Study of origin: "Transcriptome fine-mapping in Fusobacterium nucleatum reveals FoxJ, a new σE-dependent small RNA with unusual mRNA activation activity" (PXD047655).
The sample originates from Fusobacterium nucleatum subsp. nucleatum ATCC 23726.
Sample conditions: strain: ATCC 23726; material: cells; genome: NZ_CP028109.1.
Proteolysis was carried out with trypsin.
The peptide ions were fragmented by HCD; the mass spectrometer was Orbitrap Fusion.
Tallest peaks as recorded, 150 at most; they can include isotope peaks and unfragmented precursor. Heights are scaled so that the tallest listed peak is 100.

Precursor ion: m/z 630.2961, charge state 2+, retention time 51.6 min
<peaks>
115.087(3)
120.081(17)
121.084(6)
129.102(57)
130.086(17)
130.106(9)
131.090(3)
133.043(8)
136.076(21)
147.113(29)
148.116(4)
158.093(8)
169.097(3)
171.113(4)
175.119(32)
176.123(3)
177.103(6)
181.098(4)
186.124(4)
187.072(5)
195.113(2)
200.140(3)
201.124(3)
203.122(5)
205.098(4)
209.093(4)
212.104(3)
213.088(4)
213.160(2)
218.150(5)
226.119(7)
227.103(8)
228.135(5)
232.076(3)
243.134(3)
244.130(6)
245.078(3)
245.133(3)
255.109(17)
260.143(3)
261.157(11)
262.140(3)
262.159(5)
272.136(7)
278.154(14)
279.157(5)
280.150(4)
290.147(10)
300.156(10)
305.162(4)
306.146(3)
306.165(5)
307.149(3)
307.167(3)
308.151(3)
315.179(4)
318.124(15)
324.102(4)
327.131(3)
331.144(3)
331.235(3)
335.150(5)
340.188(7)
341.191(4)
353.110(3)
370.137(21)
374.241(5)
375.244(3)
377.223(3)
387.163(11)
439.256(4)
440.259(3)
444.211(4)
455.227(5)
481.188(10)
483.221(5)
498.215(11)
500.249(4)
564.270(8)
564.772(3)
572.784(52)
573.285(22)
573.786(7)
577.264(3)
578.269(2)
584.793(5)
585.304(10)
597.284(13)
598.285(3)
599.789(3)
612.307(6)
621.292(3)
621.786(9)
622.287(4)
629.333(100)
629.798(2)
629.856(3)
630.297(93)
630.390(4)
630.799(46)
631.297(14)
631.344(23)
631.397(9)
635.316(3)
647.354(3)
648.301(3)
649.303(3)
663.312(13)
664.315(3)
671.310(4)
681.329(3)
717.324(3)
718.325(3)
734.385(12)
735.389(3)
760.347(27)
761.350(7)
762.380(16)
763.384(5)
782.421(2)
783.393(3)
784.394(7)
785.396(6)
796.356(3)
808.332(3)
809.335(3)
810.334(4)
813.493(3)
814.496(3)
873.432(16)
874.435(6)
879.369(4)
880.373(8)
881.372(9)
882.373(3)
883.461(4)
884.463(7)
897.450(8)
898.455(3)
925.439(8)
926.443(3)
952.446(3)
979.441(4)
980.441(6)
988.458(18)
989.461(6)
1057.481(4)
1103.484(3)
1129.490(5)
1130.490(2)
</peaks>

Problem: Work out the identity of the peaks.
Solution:
175.119: y1
335.150: y2
498.215: y3
597.284: y4
760.347: y5
873.432: y6
988.458: y7
572.784: y8²⁺
272.136: b2
387.163: b3
500.249: b4
663.312: b5
762.380: b6
925.439: b7
158.093: y1-NH3
318.124: y2-NH3
481.188: y3-NH3
564.270: y8-NH3²⁺
255.109: b2-NH3
370.137: b3-NH3
483.221: b4-NH3
635.316: a5
734.385: a6
897.450: a7
621.292: precursor-H2O²⁺
621.786: precursor-NH3²⁺
630.297: precursor²⁺
324.102: YC[Carbamidomethyl] internal
133.043: immonium C(cam)
136.076: immonium Y
176.123: y1 M+1
564.772: y8-NH3²⁺ M+1
573.285: y8²⁺ M+1
573.786: y8²⁺ M+2
598.285: y4 M+1
622.287: precursor-NH3²⁺ M+1
630.799: precursor²⁺ M+1
631.297: precursor²⁺ M+2
664.315: b5 M+1
735.389: a6 M+1
761.350: y5 M+1
763.384: b6 M+1
874.435: y6 M+1
898.455: a7 M+1
926.443: b7 M+1
989.461: y7 M+1

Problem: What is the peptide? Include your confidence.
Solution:
* DRDIYVYC[Carbamidomethyl]R, probability 99%

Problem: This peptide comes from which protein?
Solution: Rhodanese-like protein (HMPREF0397_1546, D5REB1), residues 226 to 234.

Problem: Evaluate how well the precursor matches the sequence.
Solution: The error is +0.9 ppm relative to the theoretical m/z of 630.2955.

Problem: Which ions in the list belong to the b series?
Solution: b2, b3, b4, b5, b6 and b7.